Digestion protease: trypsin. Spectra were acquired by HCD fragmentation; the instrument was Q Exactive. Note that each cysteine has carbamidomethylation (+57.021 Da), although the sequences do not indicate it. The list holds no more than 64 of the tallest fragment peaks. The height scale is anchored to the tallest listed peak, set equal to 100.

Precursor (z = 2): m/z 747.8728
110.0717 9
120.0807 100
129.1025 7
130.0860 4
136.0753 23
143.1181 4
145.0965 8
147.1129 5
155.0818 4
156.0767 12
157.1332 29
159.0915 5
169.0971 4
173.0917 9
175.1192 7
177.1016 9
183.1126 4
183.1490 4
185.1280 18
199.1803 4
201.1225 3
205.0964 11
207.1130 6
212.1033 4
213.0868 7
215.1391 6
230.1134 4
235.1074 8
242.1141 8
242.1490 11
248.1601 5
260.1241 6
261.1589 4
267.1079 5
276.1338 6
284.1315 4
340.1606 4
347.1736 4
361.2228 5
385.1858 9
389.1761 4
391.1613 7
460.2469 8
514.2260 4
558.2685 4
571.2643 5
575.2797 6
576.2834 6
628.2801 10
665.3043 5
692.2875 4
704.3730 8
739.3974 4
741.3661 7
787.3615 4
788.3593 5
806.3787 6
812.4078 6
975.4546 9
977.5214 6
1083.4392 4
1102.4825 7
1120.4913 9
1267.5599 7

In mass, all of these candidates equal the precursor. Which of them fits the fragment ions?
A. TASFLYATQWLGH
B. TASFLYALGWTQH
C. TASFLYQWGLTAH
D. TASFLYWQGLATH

Candidate B. Matches (b and y ions) = 6 for A, 10 for B, 5 for C and 5 for D.

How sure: firm
Annotated peaks:
imm H 110.07
imm F 120.08
imm Y 136.08
a2+ 145.10
b2-H2O+ 155.08
y1+ 156.08
internal AL-CO 157.13
imm W 159.09
b2+ 173.09
internal AL 185.13
internal SF-CO 207.11
internal TQ-H2O 212.10
internal TQ 230.11
internal SF 235.11
b3-H2O+ 242.11
internal ALG 242.15
b3+ 260.12
internal FL 261.16
y2-NH3+ 267.11
y2+ 284.13
y3+ 385.19
b4-H2O+ 389.18
y4+ 571.26
y5+ 628.28
y6+ 741.37
y7+ 812.41
y8+ 975.45